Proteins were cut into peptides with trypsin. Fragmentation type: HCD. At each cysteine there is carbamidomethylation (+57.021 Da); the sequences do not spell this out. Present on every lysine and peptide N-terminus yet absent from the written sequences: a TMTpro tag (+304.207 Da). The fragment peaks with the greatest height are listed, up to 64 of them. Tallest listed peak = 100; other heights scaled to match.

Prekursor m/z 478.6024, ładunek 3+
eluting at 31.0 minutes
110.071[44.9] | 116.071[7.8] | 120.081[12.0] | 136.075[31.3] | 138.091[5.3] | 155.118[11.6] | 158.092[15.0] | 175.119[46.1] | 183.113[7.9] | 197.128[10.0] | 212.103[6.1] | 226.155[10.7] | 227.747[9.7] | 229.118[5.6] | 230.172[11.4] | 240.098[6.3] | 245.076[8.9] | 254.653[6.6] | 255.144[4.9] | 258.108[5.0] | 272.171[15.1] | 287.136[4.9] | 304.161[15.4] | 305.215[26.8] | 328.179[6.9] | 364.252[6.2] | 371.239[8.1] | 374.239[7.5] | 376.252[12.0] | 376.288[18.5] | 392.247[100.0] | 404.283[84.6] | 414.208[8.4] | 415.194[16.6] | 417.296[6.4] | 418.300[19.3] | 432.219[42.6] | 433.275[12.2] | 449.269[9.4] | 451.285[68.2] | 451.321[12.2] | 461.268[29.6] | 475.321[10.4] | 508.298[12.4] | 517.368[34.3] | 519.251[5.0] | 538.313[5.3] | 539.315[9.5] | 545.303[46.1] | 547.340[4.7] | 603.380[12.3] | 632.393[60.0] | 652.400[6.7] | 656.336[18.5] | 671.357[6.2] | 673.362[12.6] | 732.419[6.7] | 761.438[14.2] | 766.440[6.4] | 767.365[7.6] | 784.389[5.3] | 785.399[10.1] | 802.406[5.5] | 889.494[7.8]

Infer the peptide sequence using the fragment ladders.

The 3+ precursor at m/z 478.6024 corresponds to a neutral mass of 1432.785 Da.

y series (read from the C-terminus; start 19.018, water plus a proton):
y1 175.119: +156.101 = R
y2 304.161: +129.042 = E
y3 432.219: +128.058 = Q
y4 545.303: +113.084 = L/I
y5 673.362: +128.059 = Q
y6 802.406: +129.044 = E
What is left from the last y ion to MH+: 631.39 = a gap, left open

b series, N-terminal end first, starting from the mass of a proton (1.007):
b1 404.283: +403.276 = V with the terminal +304.21
b2 517.368: +113.085 = L/I
b3 632.393: +115.025 = D
b4 761.438: +129.045 = E
b5 889.494: +128.056 = Q

VLDEQIQER is the matched peptide, and its calculated mass is 1432.785 Da. The steps do not tell L from I, so the letters chosen there are not shown by the ladders.

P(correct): 0.99
Fragment assignments:
ion	m/z
y1	175.119
y2	304.161
y3	432.219
y4	545.303
y5	673.362
y6	802.406
b1	404.283
b2	517.368
b3	632.393
b4	761.438
b5	889.494
y1-NH3	158.092
y2-NH3	287.136
y3-H2O	414.208
y3-NH3	415.194
y5-NH3	656.336
y5-H2O++	328.179
y6-H2O	784.389
a1	376.288
internal LD	229.118
internal EQ-H2O	240.098
internal DE	245.076
internal EQ	258.108
cleaved tag	305.215